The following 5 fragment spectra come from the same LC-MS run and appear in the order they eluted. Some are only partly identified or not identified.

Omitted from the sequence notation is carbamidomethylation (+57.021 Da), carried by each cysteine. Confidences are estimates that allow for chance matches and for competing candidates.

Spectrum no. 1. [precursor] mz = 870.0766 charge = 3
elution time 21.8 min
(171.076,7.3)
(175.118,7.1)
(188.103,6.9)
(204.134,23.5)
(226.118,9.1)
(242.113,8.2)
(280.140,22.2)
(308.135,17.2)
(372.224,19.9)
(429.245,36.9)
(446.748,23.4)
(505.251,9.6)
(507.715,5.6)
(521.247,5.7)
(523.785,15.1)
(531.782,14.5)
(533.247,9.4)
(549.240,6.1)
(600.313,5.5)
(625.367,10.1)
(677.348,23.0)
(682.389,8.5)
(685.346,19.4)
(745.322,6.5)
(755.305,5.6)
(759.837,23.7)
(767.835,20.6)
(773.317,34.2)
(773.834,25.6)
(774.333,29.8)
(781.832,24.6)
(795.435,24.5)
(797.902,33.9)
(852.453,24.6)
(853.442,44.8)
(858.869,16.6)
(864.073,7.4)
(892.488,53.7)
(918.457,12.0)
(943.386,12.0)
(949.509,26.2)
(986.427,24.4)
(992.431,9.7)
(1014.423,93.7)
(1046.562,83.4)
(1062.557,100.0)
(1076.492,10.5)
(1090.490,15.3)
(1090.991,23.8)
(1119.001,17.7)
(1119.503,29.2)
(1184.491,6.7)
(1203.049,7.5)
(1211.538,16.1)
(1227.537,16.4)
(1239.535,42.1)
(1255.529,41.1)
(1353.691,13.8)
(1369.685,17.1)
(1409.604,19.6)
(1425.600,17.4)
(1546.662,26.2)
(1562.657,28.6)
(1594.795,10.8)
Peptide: GDRGENGSP[Oxidation]GAP[Oxidation]GAPGHP[Oxidation]GPP[Oxidation]GPVGPAGK [60%] / GDRGENGSP[Oxidation]GAP[Oxidation]GAP[Oxidation]GHPGPP[Oxidation]GPVGPAGK [10%]
Annotated peaks for the leading candidate:
(171.076,7.3) [int(P[Oxidation]G)]
(175.118,7.1) [?]
(188.103,6.9) [?]
(204.134,23.5) [y_2]
(226.118,9.1) [int(GAP)]
(242.113,8.2) [int(P[Oxidation]GA)]
(280.140,22.2) [?]
(308.135,17.2) [int(GHP[Oxidation])]
(372.224,19.9) [y_4]
(429.245,36.9) [y_5]
(446.748,23.4) [y_10^2]
(505.251,9.6) [?]
(507.715,5.6) [b_11^2]
(521.247,5.7) [?]
(523.785,15.1) [?]
(531.782,14.5) [y_12^2]
(533.247,9.4) [int(P[Oxidation]GAPGH)]
(549.240,6.1) [?]
(600.313,5.5) [y_13^2]
(625.367,10.1) [y_7]
(677.348,23.0) [y_15^2]
(682.389,8.5) [y_8]
(685.346,19.4) [?]
(745.322,6.5) [a_8]
(755.305,5.6) [b_8-18]
(759.837,23.7) [?]
(767.835,20.6) [?]
(773.317,34.2) [b_8]
(773.834,25.6) [b_17^2]
(774.333,29.8) [b_17^2 isotope]
(781.832,24.6) [?]
(795.435,24.5) [y_9]
(797.902,33.9) [y_18^2]
(852.453,24.6) [?]
(853.442,44.8) [?]
(858.869,16.6) [b_19^2]
(864.073,7.4) [p-18^3]
(892.488,53.7) [y_10]
(918.457,12.0) [y_21^2]
(943.386,12.0) [b_10]
(949.509,26.2) [y_11]
(986.427,24.4) [a_11]
(992.431,9.7) [b_22^2]
(1014.423,93.7) [b_11]
(1046.562,83.4) [?]
(1062.557,100.0) [y_12]
(1076.492,10.5) [?]
(1090.490,15.3) [b_24^2]
(1090.991,23.8) [b_24^2 isotope]
(1119.001,17.7) [b_25^2]
(1119.503,29.2) [b_25^2 isotope]
(1184.491,6.7) [b_13]
(1203.049,7.5) [b_27^2]
(1211.538,16.1) [?]
(1227.537,16.4) [a_14]
(1239.535,42.1) [?]
(1255.529,41.1) [b_14]
(1353.691,13.8) [y_15]
(1369.685,17.1) [?]
(1409.604,19.6) [b_16]
(1425.600,17.4) [?]
(1546.662,26.2) [b_17]
(1562.657,28.6) [?]
(1594.795,10.8) [y_18]

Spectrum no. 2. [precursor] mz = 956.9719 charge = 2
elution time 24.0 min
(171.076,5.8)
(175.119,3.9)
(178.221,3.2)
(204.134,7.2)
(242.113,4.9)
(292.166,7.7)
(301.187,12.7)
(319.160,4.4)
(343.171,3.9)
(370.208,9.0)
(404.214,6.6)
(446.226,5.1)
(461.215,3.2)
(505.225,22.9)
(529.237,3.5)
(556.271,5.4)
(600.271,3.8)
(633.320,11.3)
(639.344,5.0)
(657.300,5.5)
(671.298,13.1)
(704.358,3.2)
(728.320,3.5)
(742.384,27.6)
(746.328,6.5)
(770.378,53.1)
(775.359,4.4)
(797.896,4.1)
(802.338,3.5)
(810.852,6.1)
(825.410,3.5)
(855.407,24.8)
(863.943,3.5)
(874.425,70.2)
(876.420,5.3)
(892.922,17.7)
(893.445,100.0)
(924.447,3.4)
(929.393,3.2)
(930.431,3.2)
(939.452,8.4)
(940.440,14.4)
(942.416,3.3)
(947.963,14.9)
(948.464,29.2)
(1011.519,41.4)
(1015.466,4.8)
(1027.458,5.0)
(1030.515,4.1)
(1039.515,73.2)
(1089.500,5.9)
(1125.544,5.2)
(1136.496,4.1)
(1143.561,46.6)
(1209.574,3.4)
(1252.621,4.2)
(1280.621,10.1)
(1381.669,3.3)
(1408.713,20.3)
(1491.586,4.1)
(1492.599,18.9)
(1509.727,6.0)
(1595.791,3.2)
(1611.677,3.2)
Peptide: GERGEAGIP[Oxidation]GVP[Oxidation]GAKGEDGK [75%]
Annotated peaks:
(171.076,5.8) [int(P[Oxidation]G)]
(175.119,3.9) [?]
(178.221,3.2) [?]
(204.134,7.2) [y_2]
(242.113,4.9) [int(P[Oxidation]GA)]
(292.166,7.7) [?]
(301.187,12.7) [?]
(319.160,4.4) [y_3]
(343.171,3.9) [b_3]
(370.208,9.0) [int(P[Oxidation]GAK)]
(404.214,6.6) [?]
(446.226,5.1) [?]
(461.215,3.2) [?]
(505.225,22.9) [y_5]
(529.237,3.5) [b_5]
(556.271,5.4) [int(P[Oxidation]GAKGE)]
(600.271,3.8) [b_6]
(633.320,11.3) [y_6]
(639.344,5.0) [?]
(657.300,5.5) [b_7]
(671.298,13.1) [?]
(704.358,3.2) [y_7]
(728.320,3.5) [?]
(742.384,27.6) [a_8]
(746.328,6.5) [?]
(770.378,53.1) [b_8]
(775.359,4.4) [?]
(797.896,4.1) [b_17^2]
(802.338,3.5) [?]
(810.852,6.1) [?]
(825.410,3.5) [?]
(855.407,24.8) [b_18^2]
(863.943,3.5) [y_18^2]
(874.425,70.2) [y_9]
(876.420,5.3) [?]
(892.922,17.7) [?]
(893.445,100.0) [?]
(924.447,3.4) [?]
(929.393,3.2) [?]
(930.431,3.2) [?]
(939.452,8.4) [?]
(940.440,14.4) [b_10]
(942.416,3.3) [?]
(947.963,14.9) [p-18^2]
(948.464,29.2) [p-17^2]
(1011.519,41.4) [a_11]
(1015.466,4.8) [?]
(1027.458,5.0) [?]
(1030.515,4.1) [y_11]
(1039.515,73.2) [b_11]
(1089.500,5.9) [?]
(1125.544,5.2) [y_12-18]
(1136.496,4.1) [?]
(1143.561,46.6) [y_12]
(1209.574,3.4) [b_13]
(1252.621,4.2) [a_14]
(1280.621,10.1) [b_14]
(1381.669,3.3) [?]
(1408.713,20.3) [b_15]
(1491.586,4.1) [?]
(1492.599,18.9) [?]
(1509.727,6.0) [?]
(1595.791,3.2) [?]
(1611.677,3.2) [?]

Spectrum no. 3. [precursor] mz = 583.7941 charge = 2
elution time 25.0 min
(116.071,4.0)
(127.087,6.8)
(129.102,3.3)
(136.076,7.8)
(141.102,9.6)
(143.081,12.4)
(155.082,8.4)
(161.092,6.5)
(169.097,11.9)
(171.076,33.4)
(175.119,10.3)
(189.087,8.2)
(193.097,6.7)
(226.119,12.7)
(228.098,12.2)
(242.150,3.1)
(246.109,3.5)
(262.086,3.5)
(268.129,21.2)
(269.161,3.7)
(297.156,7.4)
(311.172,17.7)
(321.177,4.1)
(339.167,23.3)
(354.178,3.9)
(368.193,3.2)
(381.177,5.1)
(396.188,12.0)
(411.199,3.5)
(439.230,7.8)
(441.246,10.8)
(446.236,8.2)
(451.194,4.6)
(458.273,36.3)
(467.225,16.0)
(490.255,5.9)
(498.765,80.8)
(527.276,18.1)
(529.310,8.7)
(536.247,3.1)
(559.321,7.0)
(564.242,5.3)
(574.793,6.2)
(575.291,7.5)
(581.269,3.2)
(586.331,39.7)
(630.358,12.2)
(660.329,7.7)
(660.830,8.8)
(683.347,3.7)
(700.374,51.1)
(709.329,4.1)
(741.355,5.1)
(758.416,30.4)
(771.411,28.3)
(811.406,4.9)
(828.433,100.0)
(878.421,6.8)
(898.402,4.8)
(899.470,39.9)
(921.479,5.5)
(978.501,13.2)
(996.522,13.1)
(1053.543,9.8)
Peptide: STGYGAAINNAK [99%]
From protein: All-trans-retinol dehydrogenase [NAD(+)] ADH4 (ADH4, P08319)
Organism: Homo sapiens
Annotated peaks:
(116.071,4.0) [?]
(127.087,6.8) [?]
(129.102,3.3) [y_1-18]
(136.076,7.8) [immonium Y]
(141.102,9.6) [?]
(143.081,12.4) [?]
(155.082,8.4) [?]
(161.092,6.5) [a_2]
(169.097,11.9) [?]
(171.076,33.4) [b_2-18]
(175.119,10.3) [?]
(189.087,8.2) [b_2]
(193.097,6.7) [?]
(226.119,12.7) [?]
(228.098,12.2) [b_3-18]
(242.150,3.1) [?]
(246.109,3.5) [b_3]
(262.086,3.5) [?]
(268.129,21.2) [?]
(269.161,3.7) [?]
(297.156,7.4) [?]
(311.172,17.7) [?]
(321.177,4.1) [?]
(339.167,23.3) [?]
(354.178,3.9) [?]
(368.193,3.2) [?]
(381.177,5.1) [?]
(396.188,12.0) [?]
(411.199,3.5) [?]
(439.230,7.8) [?]
(441.246,10.8) [?]
(446.236,8.2) [y_4]
(451.194,4.6) [?]
(458.273,36.3) [?]
(467.225,16.0) [?]
(490.255,5.9) [?]
(498.765,80.8) [?]
(527.276,18.1) [?]
(529.310,8.7) [?]
(536.247,3.1) [?]
(559.321,7.0) [y_5]
(564.242,5.3) [?]
(574.793,6.2) [p-18^2]
(575.291,7.5) [p-18^2 isotope]
(581.269,3.2) [?]
(586.331,39.7) [?]
(630.358,12.2) [y_6]
(660.329,7.7) [?]
(660.830,8.8) [?]
(683.347,3.7) [?]
(700.374,51.1) [?]
(709.329,4.1) [?]
(741.355,5.1) [?]
(758.416,30.4) [y_8]
(771.411,28.3) [?]
(811.406,4.9) [?]
(828.433,100.0) [?]
(878.421,6.8) [?]
(898.402,4.8) [?]
(899.470,39.9) [?]
(921.479,5.5) [y_9]
(978.501,13.2) [y_10]
(996.522,13.1) [?]
(1053.543,9.8) [?]

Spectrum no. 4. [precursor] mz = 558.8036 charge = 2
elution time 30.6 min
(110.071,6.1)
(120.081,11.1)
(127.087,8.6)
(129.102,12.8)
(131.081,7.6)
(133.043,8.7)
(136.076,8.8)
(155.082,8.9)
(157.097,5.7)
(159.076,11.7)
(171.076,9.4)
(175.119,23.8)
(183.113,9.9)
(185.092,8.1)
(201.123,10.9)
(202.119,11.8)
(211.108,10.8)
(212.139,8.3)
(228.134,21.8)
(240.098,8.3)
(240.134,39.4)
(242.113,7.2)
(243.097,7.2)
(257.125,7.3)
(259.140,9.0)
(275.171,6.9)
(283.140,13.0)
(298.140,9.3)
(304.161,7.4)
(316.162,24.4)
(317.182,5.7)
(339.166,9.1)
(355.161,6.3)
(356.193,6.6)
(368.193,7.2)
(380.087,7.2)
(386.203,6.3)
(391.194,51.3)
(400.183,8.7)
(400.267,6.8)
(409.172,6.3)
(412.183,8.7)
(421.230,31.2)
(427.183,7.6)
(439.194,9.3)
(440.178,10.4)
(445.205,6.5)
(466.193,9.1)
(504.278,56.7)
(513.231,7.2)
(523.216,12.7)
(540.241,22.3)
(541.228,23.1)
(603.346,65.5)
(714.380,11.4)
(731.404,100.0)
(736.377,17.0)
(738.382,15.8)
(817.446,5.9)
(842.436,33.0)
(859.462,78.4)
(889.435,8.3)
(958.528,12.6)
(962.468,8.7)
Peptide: GTVQQVISER [99%]
From protein: Collagen alpha-3(VI) chain (COL6A3, P12111)
Organism: Homo sapiens
Annotated peaks:
(110.071,6.1) [?]
(120.081,11.1) [?]
(127.087,8.6) [?]
(129.102,12.8) [?]
(131.081,7.6) [a_2]
(133.043,8.7) [?]
(136.076,8.8) [?]
(155.082,8.9) [?]
(157.097,5.7) [?]
(159.076,11.7) [b_2]
(171.076,9.4) [?]
(175.119,23.8) [y_1]
(183.113,9.9) [int(TV-18)]
(185.092,8.1) [?]
(201.123,10.9) [int(TV)]
(202.119,11.8) [?]
(211.108,10.8) [?]
(212.139,8.3) [?]
(228.134,21.8) [int(VQ)]
(240.098,8.3) [?]
(240.134,39.4) [b_3-18]
(242.113,7.2) [?]
(243.097,7.2) [?]
(257.125,7.3) [int(QQ)]
(259.140,9.0) [?]
(275.171,6.9) [?]
(283.140,13.0) [?]
(298.140,9.3) [?]
(304.161,7.4) [y_2]
(316.162,24.4) [?]
(317.182,5.7) [?]
(339.166,9.1) [?]
(355.161,6.3) [?]
(356.193,6.6) [int(VQQ)]
(368.193,7.2) [b_4-18]
(380.087,7.2) [?]
(386.203,6.3) [b_4]
(391.194,51.3) [y_3]
(400.183,8.7) [?]
(400.267,6.8) [?]
(409.172,6.3) [?]
(412.183,8.7) [?]
(421.230,31.2) [y_7-18^2]
(427.183,7.6) [?]
(439.194,9.3) [?]
(440.178,10.4) [?]
(445.205,6.5) [?]
(466.193,9.1) [?]
(504.278,56.7) [y_4]
(513.231,7.2) [?]
(523.216,12.7) [?]
(540.241,22.3) [?]
(541.228,23.1) [?]
(603.346,65.5) [y_5]
(714.380,11.4) [y_6-17]
(731.404,100.0) [y_6]
(736.377,17.0) [?]
(738.382,15.8) [?]
(817.446,5.9) [?]
(842.436,33.0) [y_7-17]
(859.462,78.4) [y_7]
(889.435,8.3) [?]
(958.528,12.6) [y_8]
(962.468,8.7) [?]

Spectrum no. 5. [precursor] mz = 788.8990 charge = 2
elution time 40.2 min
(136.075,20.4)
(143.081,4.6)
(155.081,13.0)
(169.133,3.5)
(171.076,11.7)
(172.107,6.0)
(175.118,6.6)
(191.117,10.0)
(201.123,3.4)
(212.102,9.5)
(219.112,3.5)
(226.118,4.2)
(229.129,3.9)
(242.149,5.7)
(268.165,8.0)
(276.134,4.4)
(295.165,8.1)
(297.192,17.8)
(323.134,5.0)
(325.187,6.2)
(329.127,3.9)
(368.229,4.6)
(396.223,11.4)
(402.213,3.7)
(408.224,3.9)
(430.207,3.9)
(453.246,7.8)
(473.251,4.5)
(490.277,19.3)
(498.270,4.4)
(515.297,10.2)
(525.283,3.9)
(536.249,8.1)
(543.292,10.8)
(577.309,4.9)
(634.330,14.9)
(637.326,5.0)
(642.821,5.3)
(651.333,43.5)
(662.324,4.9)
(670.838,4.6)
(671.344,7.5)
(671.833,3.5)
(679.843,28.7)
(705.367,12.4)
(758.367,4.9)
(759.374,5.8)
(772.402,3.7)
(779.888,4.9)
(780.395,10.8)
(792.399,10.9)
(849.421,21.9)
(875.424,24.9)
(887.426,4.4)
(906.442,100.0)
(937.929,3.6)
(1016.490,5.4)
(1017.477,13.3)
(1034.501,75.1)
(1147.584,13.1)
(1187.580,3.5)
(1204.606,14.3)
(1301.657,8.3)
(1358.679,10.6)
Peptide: AFGPGLQGGSAGSPARF [99%]
From protein: Filamin-A (FLNA, P21333)
Organism: Homo sapiens
Annotated peaks:
(136.075,20.4) [?]
(143.081,4.6) [?]
(155.081,13.0) [int(GP)]
(169.133,3.5) [?]
(171.076,11.7) [?]
(172.107,6.0) [?]
(175.118,6.6) [?]
(191.117,10.0) [a_2]
(201.123,3.4) [?]
(212.102,9.5) [int(GPG)]
(219.112,3.5) [b_2]
(226.118,4.2) [?]
(229.129,3.9) [?]
(242.149,5.7) [int(LQ)]
(268.165,8.0) [int(PGL)]
(276.134,4.4) [b_3]
(295.165,8.1) [?]
(297.192,17.8) [?]
(323.134,5.0) [?]
(325.187,6.2) [int(GPGL)]
(329.127,3.9) [?]
(368.229,4.6) [?]
(396.223,11.4) [int(PGLQ)]
(402.213,3.7) [a_5]
(408.224,3.9) [?]
(430.207,3.9) [b_5]
(453.246,7.8) [int(PGLQG)]
(473.251,4.5) [y_4-17]
(490.277,19.3) [y_4]
(498.270,4.4) [?]
(515.297,10.2) [a_6]
(525.283,3.9) [b_6-18]
(536.249,8.1) [?]
(543.292,10.8) [b_6]
(577.309,4.9) [y_5]
(634.330,14.9) [y_6]
(637.326,5.0) [?]
(642.821,5.3) [y_14-17^2]
(651.333,43.5) [y_14^2]
(662.324,4.9) [?]
(670.838,4.6) [y_15-18^2]
(671.344,7.5) [b_7]
(671.833,3.5) [?]
(679.843,28.7) [y_15^2]
(705.367,12.4) [y_7]
(758.367,4.9) [?]
(759.374,5.8) [?]
(772.402,3.7) [?]
(779.888,4.9) [p-18^2]
(780.395,10.8) [?]
(792.399,10.9) [y_8]
(849.421,21.9) [y_9]
(875.424,24.9) [?]
(887.426,4.4) [?]
(906.442,100.0) [y_10]
(937.929,3.6) [?]
(1016.490,5.4) [y_11-18]
(1017.477,13.3) [y_11-17]
(1034.501,75.1) [y_11]
(1147.584,13.1) [y_12]
(1187.580,3.5) [y_13-17]
(1204.606,14.3) [y_13]
(1301.657,8.3) [y_14]
(1358.679,10.6) [y_15]

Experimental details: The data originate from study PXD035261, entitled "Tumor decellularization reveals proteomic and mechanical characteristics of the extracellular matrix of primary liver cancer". Origin (species): Homo sapiens. The protease used was trypsin. MS2 spectra: HCD, acquired on Orbitrap Fusion Lumos.